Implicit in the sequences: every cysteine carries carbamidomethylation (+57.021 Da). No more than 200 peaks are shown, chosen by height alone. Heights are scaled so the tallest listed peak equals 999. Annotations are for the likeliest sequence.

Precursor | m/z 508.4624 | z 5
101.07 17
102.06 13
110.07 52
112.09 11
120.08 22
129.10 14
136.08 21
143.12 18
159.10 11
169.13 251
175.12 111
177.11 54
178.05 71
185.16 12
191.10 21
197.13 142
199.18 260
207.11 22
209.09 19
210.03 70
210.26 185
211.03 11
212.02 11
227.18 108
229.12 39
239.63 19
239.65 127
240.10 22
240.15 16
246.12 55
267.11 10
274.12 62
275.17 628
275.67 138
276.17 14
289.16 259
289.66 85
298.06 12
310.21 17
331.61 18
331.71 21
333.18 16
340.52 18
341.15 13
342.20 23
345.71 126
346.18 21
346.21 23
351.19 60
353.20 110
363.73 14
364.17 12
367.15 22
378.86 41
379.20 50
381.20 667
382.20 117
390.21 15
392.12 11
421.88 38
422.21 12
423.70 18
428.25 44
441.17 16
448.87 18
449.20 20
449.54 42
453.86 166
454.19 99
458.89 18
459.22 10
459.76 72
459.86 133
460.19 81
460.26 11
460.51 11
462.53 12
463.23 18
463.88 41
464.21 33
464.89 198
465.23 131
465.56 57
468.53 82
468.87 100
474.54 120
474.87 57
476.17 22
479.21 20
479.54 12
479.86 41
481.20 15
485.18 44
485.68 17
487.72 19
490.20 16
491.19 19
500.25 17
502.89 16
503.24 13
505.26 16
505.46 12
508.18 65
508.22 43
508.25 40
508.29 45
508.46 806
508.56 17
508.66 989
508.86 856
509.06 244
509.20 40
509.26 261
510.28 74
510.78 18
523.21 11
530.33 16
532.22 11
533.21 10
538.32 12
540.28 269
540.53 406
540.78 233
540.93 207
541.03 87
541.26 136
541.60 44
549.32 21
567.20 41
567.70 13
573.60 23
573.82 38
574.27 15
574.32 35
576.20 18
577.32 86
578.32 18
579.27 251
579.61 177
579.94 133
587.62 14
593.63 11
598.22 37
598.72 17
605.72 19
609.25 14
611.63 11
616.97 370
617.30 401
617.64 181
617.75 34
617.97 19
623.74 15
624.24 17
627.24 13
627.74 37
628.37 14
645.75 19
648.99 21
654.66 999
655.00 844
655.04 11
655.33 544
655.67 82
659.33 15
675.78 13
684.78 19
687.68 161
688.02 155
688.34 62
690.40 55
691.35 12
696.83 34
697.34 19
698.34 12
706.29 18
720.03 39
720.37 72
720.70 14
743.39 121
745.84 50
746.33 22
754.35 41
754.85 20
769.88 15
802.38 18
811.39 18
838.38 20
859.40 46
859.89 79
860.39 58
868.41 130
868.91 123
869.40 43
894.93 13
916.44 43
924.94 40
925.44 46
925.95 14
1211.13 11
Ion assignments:
175.12 → y1 +R
239.65 → y3++ +FR
510.28 → y7++
340.52 → y7+++
378.86 → y8+++ +D
421.88 → y9+++ +E
696.83 → y10++ +E
464.89 → y10+++
754.35 → y11++ +D
503.24 → y11+++
540.93 → y12+++ +L
868.41 → y13++ +D
579.27 → y13+++
924.94 → y14++ +I
616.97 → y14+++
654.66 → y15+++ +I
720.03 → y17+++ +PV
381.20 → b3 +RSH
191.10 → b3++
239.63 → b4++ +P
577.32 → b5 +V
289.16 → b5++
690.40 → b6 +I
345.71 → b6++
459.76 → b8++ +ID
573.82 → b10++ +LD
745.84 → y11-NH3++
802.38 → y12-NH3++
859.40 → y13-H2O++
859.89 → y13-NH3++
916.44 → y14-NH3++
364.17 → b3-NH3
353.20 → a3
508.46 → p^5
169.13 → internal PV-CO
197.13 → internal PV
199.18 → internal II-CO
227.18 → internal II
229.12 → internal ID
310.21 → internal PVI
342.20 → internal IID
538.32 → internal PVIID
101.07 → imm(Q)
102.06 → imm(E)
110.07 → imm(H)
112.09 → imm(R-NH3)
120.08 → imm(F)
240.15 → y3++ M+1
289.66 → b5++ M+1
346.21 → b6++ M+1
379.20 → y8+++ M+1
382.20 → b3 M+1
422.21 → y9+++ M+1
460.26 → b8++ M+1
465.23 → y10+++ M+1
465.56 → y10+++ M+2
508.66 → p^5 M+1
508.86 → p^5 M+2
509.06 → p^5 M+3
510.78 → y7++ M+1
541.26 → y12+++ M+1
541.60 → y12+++ M+2
574.32 → b10++ M+1
578.32 → b5 M+1
579.61 → y13+++ M+1
579.94 → y13+++ M+2
617.30 → y14+++ M+1
617.64 → y14+++ M+2
617.97 → y14+++ M+3
655.00 → y15+++ M+1
655.33 → y15+++ M+2
655.67 → y15+++ M+3
697.34 → y10++ M+1
720.37 → y17+++ M+1
720.70 → y17+++ M+2
754.85 → y11++ M+1
860.39 → y13-NH3++ M+1
868.91 → y13++ M+1
869.40 → y13++ M+2
925.44 → y14++ M+1
925.95 → y14++ M+2
ID: RSHPVIIDLDEEDRQQEFRR (confidence 99%)
Elemental formula: C107H172N36O36
Error: +0.8 ppm
Matched intensity: 67%
Backbone bonds with an ion: 13 of 19
Source protein: Helicase ARIP4 (RAD54L2, Q9Y4B4)
Protein positions: 427-446
Observed mass: 2537.276 Da

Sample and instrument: organism=Homo sapiens. Sample details: strain: U2OS; material: cells; method: Q Exactive HF; fraction: F3. Digestion of the proteins employed trypsin. Which fragmentation method? HCD.